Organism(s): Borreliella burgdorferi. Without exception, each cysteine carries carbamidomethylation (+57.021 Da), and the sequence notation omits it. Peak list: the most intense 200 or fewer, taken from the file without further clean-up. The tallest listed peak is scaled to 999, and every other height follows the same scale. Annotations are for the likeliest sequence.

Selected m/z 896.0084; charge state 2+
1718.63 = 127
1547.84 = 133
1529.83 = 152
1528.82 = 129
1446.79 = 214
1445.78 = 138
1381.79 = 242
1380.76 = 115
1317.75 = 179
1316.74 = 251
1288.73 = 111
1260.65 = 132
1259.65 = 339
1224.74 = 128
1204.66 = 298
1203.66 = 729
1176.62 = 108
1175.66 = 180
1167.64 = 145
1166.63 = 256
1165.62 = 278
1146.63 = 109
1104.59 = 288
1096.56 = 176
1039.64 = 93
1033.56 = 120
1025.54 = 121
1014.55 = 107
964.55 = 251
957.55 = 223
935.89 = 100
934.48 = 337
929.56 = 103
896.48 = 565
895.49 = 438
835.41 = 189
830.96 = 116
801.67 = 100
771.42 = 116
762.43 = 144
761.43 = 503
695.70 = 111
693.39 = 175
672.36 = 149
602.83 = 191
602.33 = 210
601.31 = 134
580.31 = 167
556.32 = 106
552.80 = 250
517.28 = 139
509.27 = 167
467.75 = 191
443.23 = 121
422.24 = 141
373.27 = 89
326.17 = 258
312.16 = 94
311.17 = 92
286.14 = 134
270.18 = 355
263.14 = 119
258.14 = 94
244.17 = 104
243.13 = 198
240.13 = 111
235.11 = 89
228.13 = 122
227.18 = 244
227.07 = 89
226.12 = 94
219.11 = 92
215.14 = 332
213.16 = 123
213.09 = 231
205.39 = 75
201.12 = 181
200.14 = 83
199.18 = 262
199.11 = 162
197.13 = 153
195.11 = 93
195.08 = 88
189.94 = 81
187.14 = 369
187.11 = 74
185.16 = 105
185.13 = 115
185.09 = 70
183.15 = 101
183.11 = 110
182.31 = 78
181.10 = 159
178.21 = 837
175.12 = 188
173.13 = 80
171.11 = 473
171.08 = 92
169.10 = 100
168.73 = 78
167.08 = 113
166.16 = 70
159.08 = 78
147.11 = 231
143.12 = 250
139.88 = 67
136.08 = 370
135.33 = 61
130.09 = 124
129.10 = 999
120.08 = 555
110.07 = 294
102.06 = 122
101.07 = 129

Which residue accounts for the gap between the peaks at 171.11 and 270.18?
Difference 99.07, in line with valine (V) (residue mass 99.07).

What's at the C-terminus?
L/I, that is, leucine or isoleucine.

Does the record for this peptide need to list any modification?
Yes, modified as follows: oxidation on M10.

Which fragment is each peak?
171.11 -> b2 +GI, 270.18 -> b3 +V, 761.43 -> b7, 957.55 -> b9 +PV, 1104.59 -> b10 +M[Oxidation], 552.80 -> b10^2, 1203.66 -> b11 +V, 602.33 -> b11^2, 1316.74 -> b12 +L, 1445.78 -> b13 +E, 227.18 -> y2-18, 1381.79 -> b13-64, 1528.82 -> b14-18, 143.12 -> a2, 929.56 -> a9, 1175.66 -> a11, 1288.73 -> a12, 443.23 -> internal-PVM[Oxidation]V, 556.32 -> internal-PVM[Oxidation]VL, 102.06 -> Imm-E, 136.08 -> Imm-Y, 602.83 -> b11^2 13C, 762.43 -> b7 13C, 1204.66 -> b11 13C, 1317.75 -> b12 13C, 1446.79 -> b13 13C, 1529.83 -> b14-18 13C

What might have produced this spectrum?
GIVYATRPVM[Oxidation]VLETLI
Confidence: confident

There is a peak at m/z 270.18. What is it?
The signal at m/z 270.18 is annotated b3: the first 3 residues (GIV), charge 1+.

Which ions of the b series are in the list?
b2, b3, b7, b9, b10, b11, b12 and b13.